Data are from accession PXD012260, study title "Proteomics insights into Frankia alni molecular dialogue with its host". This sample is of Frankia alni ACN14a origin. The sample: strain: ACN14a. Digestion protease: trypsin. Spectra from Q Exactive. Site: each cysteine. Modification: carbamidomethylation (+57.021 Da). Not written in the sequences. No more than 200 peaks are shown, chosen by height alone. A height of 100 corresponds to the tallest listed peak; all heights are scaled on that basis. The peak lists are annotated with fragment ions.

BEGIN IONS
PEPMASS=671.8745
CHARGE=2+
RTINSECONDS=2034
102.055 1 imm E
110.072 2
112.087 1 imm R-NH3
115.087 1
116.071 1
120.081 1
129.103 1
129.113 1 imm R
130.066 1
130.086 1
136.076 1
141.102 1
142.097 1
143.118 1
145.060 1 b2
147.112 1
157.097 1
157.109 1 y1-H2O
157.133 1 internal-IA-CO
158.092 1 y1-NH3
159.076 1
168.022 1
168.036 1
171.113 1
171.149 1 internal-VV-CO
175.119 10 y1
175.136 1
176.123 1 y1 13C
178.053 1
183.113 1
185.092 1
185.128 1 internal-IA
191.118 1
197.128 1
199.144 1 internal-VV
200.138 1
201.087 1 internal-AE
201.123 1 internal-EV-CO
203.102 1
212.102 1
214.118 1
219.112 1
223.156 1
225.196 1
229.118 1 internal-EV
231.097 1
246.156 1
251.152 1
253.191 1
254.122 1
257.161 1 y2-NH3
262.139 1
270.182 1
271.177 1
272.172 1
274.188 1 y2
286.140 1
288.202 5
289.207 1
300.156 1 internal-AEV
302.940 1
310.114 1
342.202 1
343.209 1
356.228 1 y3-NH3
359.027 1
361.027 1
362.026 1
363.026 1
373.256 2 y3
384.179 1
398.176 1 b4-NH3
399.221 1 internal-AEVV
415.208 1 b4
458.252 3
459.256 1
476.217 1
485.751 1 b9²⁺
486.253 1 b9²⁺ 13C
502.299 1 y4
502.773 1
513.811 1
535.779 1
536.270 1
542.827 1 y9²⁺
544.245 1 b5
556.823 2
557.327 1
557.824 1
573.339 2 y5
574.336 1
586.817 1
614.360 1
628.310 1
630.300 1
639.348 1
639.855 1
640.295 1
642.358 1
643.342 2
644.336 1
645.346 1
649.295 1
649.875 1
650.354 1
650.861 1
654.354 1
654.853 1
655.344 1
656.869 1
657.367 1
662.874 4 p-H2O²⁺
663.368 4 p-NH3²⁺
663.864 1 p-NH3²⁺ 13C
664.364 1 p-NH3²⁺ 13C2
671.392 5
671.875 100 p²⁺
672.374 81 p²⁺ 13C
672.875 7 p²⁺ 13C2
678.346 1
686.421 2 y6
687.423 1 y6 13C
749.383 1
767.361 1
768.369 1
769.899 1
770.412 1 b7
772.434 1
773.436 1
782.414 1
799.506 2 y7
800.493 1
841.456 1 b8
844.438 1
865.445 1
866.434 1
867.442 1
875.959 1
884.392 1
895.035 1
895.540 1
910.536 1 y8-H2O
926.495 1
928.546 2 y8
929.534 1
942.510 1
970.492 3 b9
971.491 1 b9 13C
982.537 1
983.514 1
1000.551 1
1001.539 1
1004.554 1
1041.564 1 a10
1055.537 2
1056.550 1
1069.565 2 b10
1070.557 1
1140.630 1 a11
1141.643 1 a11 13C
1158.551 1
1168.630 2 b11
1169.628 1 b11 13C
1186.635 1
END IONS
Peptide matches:
* GSNRELIAEVVR (confidence 99%)
Elemental formula: C56H99N19O19
Calculated mass: 1341.7365 Da
Precursor error: -1.5 ppm
Matched intensity: 78%
Backbone bonds with an ion: 10 of 11
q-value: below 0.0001
Observed mass: 1341.734 Da
Residues whose order the peaks leave open: G1-S2